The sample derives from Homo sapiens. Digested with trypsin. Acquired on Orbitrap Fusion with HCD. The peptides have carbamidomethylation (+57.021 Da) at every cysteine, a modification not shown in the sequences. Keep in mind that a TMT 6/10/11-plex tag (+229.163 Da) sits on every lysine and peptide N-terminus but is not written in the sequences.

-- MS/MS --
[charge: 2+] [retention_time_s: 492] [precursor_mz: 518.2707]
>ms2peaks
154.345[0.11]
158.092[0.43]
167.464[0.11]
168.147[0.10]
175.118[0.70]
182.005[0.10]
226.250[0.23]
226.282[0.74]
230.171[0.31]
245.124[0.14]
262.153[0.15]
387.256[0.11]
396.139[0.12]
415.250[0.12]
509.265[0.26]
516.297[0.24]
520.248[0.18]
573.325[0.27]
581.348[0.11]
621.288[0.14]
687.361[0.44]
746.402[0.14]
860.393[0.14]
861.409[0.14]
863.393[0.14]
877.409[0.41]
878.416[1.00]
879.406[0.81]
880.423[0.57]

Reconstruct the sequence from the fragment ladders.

The precursor, m/z 518.2707 with charge state 2+, has neutral mass 1034.527 Da.

y ions in order from the C-terminus, measured from water plus a proton (19.018):
y1 175.118: +156.100 = R
y2 262.153: +87.035 = S
y? 520.248: +258.095 = perhaps E + E
y? 621.288: +101.040 = T
Step from the last y ion to MH+: 414.25 = a gap that may be A + N, or G + Q, after taking off the terminal +229.16 (this step gives no order)

b ions: N-terminus first, starting mass one proton (1.007):
b2 415.250: +414.243 = a gap that may be A + N, or G + Q, after taking off the terminal +229.16 (this step gives no order)
b3 516.297: +101.047 = T
b4 573.325: +57.028 = G
b5 687.361: +114.036 = N
What remains between the final b ion and the whole peptide (MH+, less water)? 330.16 = a stretch of undetermined residues

The complement of y 262.153 lies 87.03 from b 687.361: S

From these steps alone: {414.243}TGNSSR.

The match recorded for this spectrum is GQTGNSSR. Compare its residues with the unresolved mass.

414.243 Da is (+229.16)-GQ, whose residues add up to 414.243.
Its calculated mass is 1034.531 Da, and the precursor gives 1034.527.

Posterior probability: 99%
Explained peaks: 158.09 y1-17 | 175.12 y1 | 230.17 cleaved tag | 245.12 y2-17 | 262.15 y2 | 387.26 a2 | 415.25 b2 | 509.27 precursor-18^2+ | 516.30 b3 | 520.25 y5 | 573.33 b4 | 621.29 y6 | 687.36 b5